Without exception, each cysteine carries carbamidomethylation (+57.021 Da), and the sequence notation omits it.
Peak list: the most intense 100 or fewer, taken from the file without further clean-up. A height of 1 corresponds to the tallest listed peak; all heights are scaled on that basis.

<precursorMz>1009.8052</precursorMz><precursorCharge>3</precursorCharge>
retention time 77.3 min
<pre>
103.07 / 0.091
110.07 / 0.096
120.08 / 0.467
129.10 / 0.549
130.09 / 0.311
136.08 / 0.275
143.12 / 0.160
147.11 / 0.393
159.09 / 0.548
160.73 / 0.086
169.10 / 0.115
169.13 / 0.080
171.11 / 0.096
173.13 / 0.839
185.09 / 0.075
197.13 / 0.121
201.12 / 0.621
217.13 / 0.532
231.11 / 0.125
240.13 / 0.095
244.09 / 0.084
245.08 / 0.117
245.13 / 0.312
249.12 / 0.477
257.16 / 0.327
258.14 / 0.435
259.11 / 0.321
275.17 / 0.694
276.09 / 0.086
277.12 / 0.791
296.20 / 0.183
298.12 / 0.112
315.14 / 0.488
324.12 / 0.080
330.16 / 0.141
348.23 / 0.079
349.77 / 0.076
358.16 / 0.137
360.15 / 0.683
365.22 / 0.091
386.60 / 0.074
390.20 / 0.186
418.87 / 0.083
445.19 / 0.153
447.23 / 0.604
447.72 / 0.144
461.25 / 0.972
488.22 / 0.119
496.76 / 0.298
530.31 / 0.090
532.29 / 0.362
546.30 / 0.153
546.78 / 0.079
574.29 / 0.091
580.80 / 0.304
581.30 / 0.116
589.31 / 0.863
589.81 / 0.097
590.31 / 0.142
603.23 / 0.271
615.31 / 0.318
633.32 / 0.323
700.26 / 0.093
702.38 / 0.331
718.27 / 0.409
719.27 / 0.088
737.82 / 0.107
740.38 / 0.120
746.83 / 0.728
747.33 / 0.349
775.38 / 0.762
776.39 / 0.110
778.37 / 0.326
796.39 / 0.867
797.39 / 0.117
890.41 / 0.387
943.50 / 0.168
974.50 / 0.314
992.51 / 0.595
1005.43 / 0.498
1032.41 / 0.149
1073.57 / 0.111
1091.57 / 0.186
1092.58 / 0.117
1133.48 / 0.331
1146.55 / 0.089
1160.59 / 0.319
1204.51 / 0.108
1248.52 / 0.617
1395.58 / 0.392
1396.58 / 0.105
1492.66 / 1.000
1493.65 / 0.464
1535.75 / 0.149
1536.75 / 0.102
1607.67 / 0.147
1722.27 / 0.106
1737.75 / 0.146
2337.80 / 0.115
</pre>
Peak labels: 147.11 = y1; 275.17 = y2; 461.25 = y3; 532.29 = y4; 589.31 = y5; 775.38 = y6; 890.41 = y7; 1005.43 = y8; 1133.48 = y9; 1248.52 = y10; 1395.58 = y11; 1492.66 = y12; 746.83 = y12^2; 1607.67 = y13; 277.12 = b2; 390.20 = b3; 633.32 = b5; 796.39 = b6; 447.23 = b7^2; 992.51 = b8; 496.76 = b8^2; 1091.57 = b9; 546.30 = b9^2; 1535.75 = b13; 129.10 = y1-H2O; 130.09 = y1-NH3; 257.16 = y2-H2O; 258.14 = y2-NH3; 737.82 = y12-H2O^2; 259.11 = b2-H2O; 615.31 = b5-H2O; 778.37 = b6-H2O; 974.50 = b8-H2O; 1073.57 = b9-H2O; 1160.59 = b10-H2O; 580.80 = b10-H2O^2; 249.12 = a2; 169.13 = internal-PV-CO; 173.13 = internal-SI-CO; 197.13 = internal-PV; 201.12 = internal-SI; 217.13 = internal-PF-CO; 244.09 = internal-DQ; 245.08 = internal-ED; 245.13 = internal-PF; 296.20 = internal-PVV; 315.14 = internal-WQ; 330.16 = internal-SIE; 358.16 = internal-IED; 360.15 = internal-DPF; 445.19 = internal-SIED; 488.22 = internal-PFDQ; 718.27 = internal-PFDQDD; 120.08 = F immonium; 136.08 = Y immonium; 159.09 = W immonium; 447.72 = b7^2 13C; 581.30 = b10-H2O^2 13C; 590.31 = y5 13C; 719.27 = internal-PFDQDD 13C; 747.33 = y12^2 13C; 776.39 = y6 13C; 797.39 = b6 13C; 1396.58 = y11 13C; 1536.75 = b13 13C
Call: [Acetyl]-SFIKDYPVVSIEDPFDQDDWGAWQK
Probability: 0.90
Alternatives: nothing close
Theoretical neutral mass: 3026.3974 Da
Precursor mass error: -1.2 ppm
Taxon: Homo sapiens
Residues whose order the peaks leave open: S1-F2, K4-D5, S10-E12

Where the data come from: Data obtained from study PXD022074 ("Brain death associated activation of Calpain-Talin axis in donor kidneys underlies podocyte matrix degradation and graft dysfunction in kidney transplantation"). Sample from Homo sapiens. Experimental condition: run type: fraction series; material: kidney cortex biopsy, pooled; fraction: gel slice 14. Proteins were cut into peptides with trypsin. The experiment used Q Exactive HF as its mass spectrometer.